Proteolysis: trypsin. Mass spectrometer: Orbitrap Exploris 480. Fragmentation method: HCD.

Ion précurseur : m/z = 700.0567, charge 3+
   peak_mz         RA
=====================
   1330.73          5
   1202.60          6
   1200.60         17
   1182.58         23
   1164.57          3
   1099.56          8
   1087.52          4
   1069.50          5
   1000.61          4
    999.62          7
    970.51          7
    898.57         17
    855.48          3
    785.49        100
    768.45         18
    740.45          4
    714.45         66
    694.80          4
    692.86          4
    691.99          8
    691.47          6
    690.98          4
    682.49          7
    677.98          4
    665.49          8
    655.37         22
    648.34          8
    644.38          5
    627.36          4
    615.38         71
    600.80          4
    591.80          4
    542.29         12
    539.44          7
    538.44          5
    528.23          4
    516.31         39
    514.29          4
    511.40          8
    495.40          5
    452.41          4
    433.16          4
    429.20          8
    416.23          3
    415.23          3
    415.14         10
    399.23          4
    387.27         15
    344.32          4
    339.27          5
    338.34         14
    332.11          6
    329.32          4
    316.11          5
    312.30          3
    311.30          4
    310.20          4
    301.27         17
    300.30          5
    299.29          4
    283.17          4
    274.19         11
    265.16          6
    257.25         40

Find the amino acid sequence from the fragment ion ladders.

Precursor neutral mass is 2097.148 Da (m/z 700.0567, charge state 3+).

The y ladder begins at 19.018 (water plus a proton) and is read from the C-terminus:
y2 274.19: +255.17 = a gap that fits R + V (order open)
y3 387.27: +113.08 = L/I
y4 516.31: +129.04 = E
y5 615.38: +99.07 = V
y6 714.45: +99.07 = V
y7 785.49: +71.04 = A
y8 898.57: +113.08 = L/I
y9 999.62: +101.05 = T
y? 1330.73: +331.11 = a gap of unknown composition
Gap from the last y ion to MH+: 767.43 = a gap of unknown composition

b series from the N-terminal end, starting value H+ (1.007):
b? 542.29: +541.28 = a gap of unknown composition
b? 655.37: +113.08 = L/I
b? 768.45: +113.08 = L/I
b? 855.48: +87.03 = S
b? 970.51: +115.03 = D
b? 1099.56: +129.05 = E
b? 1200.60: +101.04 = T

These steps get as far as [541.28 Da]LLSDETLAVVEL[255.17 Da], leaving the gaps open. L = Leu or Ile.

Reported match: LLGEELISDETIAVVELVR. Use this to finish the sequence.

541.28 Da is LLGEE, whose residues add up to 541.275.
255.17 Da is VR, whose residues add up to 255.170.
Peptide mass: 2097.157 Da (calculated).

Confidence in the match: 99%
Peak assignments: {"y2": 274.19, "y3": 387.27, "y4": 516.31, "y5": 615.38, "y6": 714.45, "y7": 785.49, "y8": 898.57, "y9": 999.62, "y12": 1330.73, "b5": 542.29, "b6": 655.37, "b7": 768.45, "b8": 855.48, "b9": 970.51, "b10": 1099.56, "b11": 1200.60, "b11-H2O": 1182.58, "a5": 514.29, "a7": 740.45, "internal GEE": 316.11, "internal SDE": 332.11, "internal LGEE": 429.20, "internal SDET": 433.16}